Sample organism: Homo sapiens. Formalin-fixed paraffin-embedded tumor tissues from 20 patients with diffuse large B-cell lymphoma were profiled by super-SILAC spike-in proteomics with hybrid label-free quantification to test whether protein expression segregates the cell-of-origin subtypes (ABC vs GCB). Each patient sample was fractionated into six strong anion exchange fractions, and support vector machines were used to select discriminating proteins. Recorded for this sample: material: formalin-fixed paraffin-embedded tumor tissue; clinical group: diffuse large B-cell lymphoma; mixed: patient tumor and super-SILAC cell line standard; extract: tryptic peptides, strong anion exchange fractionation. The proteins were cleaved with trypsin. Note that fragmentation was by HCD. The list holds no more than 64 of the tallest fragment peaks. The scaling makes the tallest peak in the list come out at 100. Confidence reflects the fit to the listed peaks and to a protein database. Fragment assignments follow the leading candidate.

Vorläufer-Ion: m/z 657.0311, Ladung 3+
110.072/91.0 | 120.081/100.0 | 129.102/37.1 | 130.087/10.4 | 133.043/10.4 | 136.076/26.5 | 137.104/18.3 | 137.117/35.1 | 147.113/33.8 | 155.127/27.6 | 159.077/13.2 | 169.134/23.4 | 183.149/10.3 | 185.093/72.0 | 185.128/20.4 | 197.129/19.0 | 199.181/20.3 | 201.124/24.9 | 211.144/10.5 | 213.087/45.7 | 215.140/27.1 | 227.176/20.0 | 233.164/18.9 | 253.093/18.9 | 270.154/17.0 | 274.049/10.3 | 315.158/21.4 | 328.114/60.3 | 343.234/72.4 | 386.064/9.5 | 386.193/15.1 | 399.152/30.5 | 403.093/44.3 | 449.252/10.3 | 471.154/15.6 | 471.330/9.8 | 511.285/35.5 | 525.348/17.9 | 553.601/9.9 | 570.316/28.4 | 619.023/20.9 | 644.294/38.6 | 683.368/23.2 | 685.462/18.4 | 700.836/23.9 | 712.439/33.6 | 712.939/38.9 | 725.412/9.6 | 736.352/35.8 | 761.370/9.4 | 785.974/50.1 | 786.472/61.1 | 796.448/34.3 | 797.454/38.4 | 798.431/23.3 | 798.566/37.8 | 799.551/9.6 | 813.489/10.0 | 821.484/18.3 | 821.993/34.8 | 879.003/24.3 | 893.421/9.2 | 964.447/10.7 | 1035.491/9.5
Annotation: 147.11 y1; 343.23 y3; 471.33 y4; 685.46 y6; 712.44 y12(2+); 785.97 y13(2+); 821.48 y14(2+); 879.00 y15(2+); 213.09 b2; 328.11 b3; 399.15 b4; 129.10 y1-H2O; 130.09 y1-NH3; 185.09 a2; 110.07 H immonium; 120.08 F immonium; 712.94 y12(2+) M+1; 786.47 y13(2+) M+1; 821.99 y14(2+) M+1
Call: DPN[Deamidated]AFLFDHLLTLKPVK
Confidence: confident, 99%
Modified residues: deamidation on N3
Precursor mass error: -0.3 ppm
Cleavages seen: 8 of 16
Source protein: Eukaryotic translation initiation factor 3 subunit M (EIF3M, Q7L2H7)
Residues: 214-230
Observed mass: 1968.071 Da
Order taken from the database: D1-P2, L6-L11, T12-L13, P15-V16